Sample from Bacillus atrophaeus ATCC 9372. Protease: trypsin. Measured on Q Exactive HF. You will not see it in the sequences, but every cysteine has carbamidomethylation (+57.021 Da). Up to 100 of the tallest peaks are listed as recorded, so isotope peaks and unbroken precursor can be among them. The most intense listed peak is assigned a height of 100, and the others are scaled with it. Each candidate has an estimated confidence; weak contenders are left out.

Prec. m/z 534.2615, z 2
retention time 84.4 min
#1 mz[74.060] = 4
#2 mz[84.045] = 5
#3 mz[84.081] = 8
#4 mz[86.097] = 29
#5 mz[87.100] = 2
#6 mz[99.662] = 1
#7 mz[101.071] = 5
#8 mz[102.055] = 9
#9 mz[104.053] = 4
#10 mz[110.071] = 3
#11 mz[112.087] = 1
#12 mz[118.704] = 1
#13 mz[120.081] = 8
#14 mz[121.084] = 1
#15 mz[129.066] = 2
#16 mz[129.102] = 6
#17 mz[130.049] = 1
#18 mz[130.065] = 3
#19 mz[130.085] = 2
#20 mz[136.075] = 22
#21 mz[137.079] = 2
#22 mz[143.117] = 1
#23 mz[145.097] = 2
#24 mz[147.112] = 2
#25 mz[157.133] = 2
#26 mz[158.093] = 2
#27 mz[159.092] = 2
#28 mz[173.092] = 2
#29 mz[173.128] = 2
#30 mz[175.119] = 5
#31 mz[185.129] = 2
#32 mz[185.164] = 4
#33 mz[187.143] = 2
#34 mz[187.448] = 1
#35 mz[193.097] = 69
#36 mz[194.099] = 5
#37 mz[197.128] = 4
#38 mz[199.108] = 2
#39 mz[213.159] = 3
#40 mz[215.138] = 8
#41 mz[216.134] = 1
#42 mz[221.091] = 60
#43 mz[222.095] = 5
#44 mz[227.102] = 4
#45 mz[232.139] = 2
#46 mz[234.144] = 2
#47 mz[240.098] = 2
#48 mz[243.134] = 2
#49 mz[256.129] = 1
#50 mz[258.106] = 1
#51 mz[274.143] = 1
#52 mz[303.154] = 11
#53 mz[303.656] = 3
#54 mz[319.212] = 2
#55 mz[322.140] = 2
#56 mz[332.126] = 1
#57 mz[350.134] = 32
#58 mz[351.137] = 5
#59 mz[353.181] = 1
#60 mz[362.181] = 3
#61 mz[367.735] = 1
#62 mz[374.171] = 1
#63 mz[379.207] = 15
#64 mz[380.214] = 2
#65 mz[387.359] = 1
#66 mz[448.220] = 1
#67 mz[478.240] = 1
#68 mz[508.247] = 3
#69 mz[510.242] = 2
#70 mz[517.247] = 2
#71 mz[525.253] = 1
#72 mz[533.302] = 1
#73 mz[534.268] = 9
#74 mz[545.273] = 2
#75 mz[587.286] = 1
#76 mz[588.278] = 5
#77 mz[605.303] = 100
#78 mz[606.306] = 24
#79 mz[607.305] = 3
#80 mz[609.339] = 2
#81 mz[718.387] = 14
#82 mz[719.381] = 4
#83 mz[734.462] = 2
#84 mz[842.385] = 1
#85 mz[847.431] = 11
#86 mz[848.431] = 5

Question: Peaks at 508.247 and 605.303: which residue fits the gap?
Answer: The residue mass of proline (P) is 97.053, which matches the gap of 97.056.

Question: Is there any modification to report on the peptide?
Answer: None to report.

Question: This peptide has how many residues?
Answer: Residues: 9.

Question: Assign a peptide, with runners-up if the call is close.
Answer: GYEIPEFGR - very high

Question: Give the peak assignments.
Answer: 175.119 y1; 232.139 y2; 379.207 y3; 508.247 y4; 605.303 y5; 303.154 y5++; 718.387 y6; 847.431 y7; 221.091 b2; 350.134 b3; 158.093 y1-NH3; 362.181 y3-NH3; 588.278 y5-NH3; 332.126 b3-H2O; 193.097 a2; 322.140 a3; 525.253 prec-H2O++; 199.108 int. PE-CO; 215.138 int. EI-CO; 227.102 int. PE; 243.134 int. EI; 374.171 int. PEF; 84.045 immonium E-H2O; 86.097 immonium L/I; 102.055 immonium E; 112.087 immonium R-NH3; 120.081 immonium F; 136.075 immonium Y; 87.100 immonium L/I isotope; 121.084 immonium F isotope; 137.079 immonium Y isotope; 194.099 a2 isotope; 222.095 b2 isotope; 303.656 y5++ isotope; 351.137 b3 isotope; 380.214 y3 isotope; 606.306 y5 isotope; 607.305 y5 2nd isotope; 848.431 y7 isotope

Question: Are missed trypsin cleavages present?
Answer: The peptide contains none.

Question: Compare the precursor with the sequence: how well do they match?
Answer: m/z (calc) = 534.2615; error = +0.1 ppm.

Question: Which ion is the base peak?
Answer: The identity of the m/z 605.303 peak is y5: the last 5 residues (PEFGR), charge 1+.